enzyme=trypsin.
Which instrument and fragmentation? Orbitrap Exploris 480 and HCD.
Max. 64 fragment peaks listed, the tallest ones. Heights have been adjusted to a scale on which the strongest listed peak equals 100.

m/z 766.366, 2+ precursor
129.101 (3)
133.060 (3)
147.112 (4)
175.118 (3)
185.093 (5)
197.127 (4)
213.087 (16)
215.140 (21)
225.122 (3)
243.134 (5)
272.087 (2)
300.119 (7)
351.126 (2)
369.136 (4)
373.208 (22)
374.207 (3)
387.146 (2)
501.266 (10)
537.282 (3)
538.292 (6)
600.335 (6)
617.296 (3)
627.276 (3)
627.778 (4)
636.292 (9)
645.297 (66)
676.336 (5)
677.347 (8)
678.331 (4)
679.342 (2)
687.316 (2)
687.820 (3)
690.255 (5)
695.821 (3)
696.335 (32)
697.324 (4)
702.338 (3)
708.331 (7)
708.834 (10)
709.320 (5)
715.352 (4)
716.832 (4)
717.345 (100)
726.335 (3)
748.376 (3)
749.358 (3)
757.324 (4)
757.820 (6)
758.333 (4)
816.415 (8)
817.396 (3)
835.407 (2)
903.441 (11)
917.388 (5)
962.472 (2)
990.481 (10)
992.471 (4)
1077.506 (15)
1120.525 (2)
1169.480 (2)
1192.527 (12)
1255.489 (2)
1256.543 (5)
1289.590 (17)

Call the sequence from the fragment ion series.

In neutral form, the 2+ precursor at m/z 766.366 has a mass of 1530.717 Da.

y series, read from the C-terminus, beginning at water plus a proton (19.018):
y1 147.112: +128.094 = K
y3 373.208: +226.096 = perhaps E + P (order unknown)
y? 501.266: +128.058 = perhaps Q, or A + G (order unknown)
y? 600.335: +99.069 = V
y? 715.352: +115.017 = D
y? 816.415: +101.063 = T
y? 903.441: +87.026 = S
y? 990.481: +87.040 = S
y? 1077.506: +87.025 = S
y? 1192.527: +115.021 = D
y? 1289.590: +97.063 = P
Step from the last y ion to MH+: 242.13 = perhaps E + L/I, or K + N (order unknown)

Partial sequence: [242.13 Da]PDSSSTDV[128.058 Da][226.096 Da]K.

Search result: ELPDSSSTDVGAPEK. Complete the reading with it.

242.13: EL, 242.127 by calculation
128.058: GA, 128.059 by calculation
226.096: PE, 226.095 by calculation
Whole peptide: calculated 1530.705 Da, measured 1530.717.

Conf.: 90%
Matched peaks: 129.101 is y_1-H2O; 147.112 is y_1; 185.093 is PD-CO internal; 213.087 is PD internal; 215.140 is a_2; 225.122 is b_2-H2O; 243.134 is b_2; 300.119 is PDS internal; 373.208 is y_3; 501.266 is y_5; 600.335 is y_6; 636.292 is y_13-H2O++; 645.297 is y_13++; 715.352 is y_7; 816.415 is y_8; 903.441 is y_9; 990.481 is y_10; 1077.506 is y_11; 1192.527 is y_12; 1289.590 is y_13